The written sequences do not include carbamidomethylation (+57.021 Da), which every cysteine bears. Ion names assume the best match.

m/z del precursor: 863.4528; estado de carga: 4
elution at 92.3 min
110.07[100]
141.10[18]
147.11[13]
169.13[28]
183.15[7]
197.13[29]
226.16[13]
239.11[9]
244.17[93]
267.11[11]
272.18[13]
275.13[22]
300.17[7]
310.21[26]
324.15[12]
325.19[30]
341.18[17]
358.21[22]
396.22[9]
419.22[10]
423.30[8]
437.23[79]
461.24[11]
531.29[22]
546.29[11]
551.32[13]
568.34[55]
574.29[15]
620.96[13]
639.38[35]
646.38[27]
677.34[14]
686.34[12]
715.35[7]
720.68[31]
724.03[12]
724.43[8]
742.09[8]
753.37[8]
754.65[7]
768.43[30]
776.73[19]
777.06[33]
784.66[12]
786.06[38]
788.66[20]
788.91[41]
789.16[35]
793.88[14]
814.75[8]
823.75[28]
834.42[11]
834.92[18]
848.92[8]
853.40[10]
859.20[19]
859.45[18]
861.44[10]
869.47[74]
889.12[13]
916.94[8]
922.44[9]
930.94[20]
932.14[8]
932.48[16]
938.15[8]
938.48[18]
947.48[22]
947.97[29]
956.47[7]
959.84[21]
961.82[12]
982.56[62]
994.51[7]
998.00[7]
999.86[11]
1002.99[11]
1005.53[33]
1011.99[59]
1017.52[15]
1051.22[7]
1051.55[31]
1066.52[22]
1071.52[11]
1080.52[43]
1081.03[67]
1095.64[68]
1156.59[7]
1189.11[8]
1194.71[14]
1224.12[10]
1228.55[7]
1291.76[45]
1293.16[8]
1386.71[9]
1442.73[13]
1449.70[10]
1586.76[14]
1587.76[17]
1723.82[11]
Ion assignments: 147.11 (y1+), 244.17 (y2+), 358.21 (y3+), 568.34 (y5+), 639.38 (y6+), 768.43 (y7+), 869.47 (y8+), 982.56 (y9+), 1095.64 (y10+), 1194.71 (y11+), 1291.76 (y12+), 646.38 (y12++), 959.84 (y25+++), 1005.53 (y26+++), 1051.22 (y27+++), 788.66 (y27++++), 300.17 (b2+), 437.23 (b3+), 574.29 (b4+), 1228.55 (b9+), 834.42 (b13++), 947.48 (b15++), 1011.99 (b16++), 1080.52 (b17++), 720.68 (b17+++), 786.06 (b19+++), 823.75 (b20+++), 861.44 (b21+++), 938.15 (b23+++), 961.82 (b24+++), 226.16 (y2-H2O+), 341.18 (y3-NH3+), 551.32 (y5-NH3+), 419.22 (b3-H2O+), 938.48 (b15-H2O++), 1002.99 (b16-H2O++), 1071.52 (b17-H2O++), 272.18 (a2+), 546.29 (a4+), 859.20 (precursor-NH3++++), 169.13 (internal PV-CO), 197.13 (internal PV), 239.11 (internal HT), 267.11 (internal EH), 275.13 (internal HH), 310.21 (internal PVL), 324.15 (internal WH), 325.19 (internal PLN), 396.22 (internal APLN), 423.30 (internal PVLL), 110.07 (immonium H), 788.91 (y27++++ isotope), 789.16 (y27++++ 2nd isotope), 834.92 (b13++ isotope), 859.45 (precursor-NH3++++ isotope), 947.97 (b15++ isotope), 1081.03 (b17++ isotope)
Interpretation: IWHHTFYNELRVAPEEHPVLLTEAPLNPK 99%
Precursor error: -1.8 ppm
Backbone bonds with an ion: 18 of 28
Stretches of unproven order: I1-W2, T5-E9, L10-A13, P14-E15, P25-L26

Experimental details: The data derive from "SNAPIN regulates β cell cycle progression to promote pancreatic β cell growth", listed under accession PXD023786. The sample derives from Mus musculus. Anti-Flag immunoprecipitation eluates from Min6 cells were reduced with DTT, alkylated with iodoacetamide, digested with trypsin on 10 kDa filters (FASP), desalted on StageTips, and analysed by shotgun LC-MS/MS on an Orbitrap Fusion Lumos. Proteins were proteolysed with trypsin. Instrument: Orbitrap Fusion Lumos (fragmentation by HCD).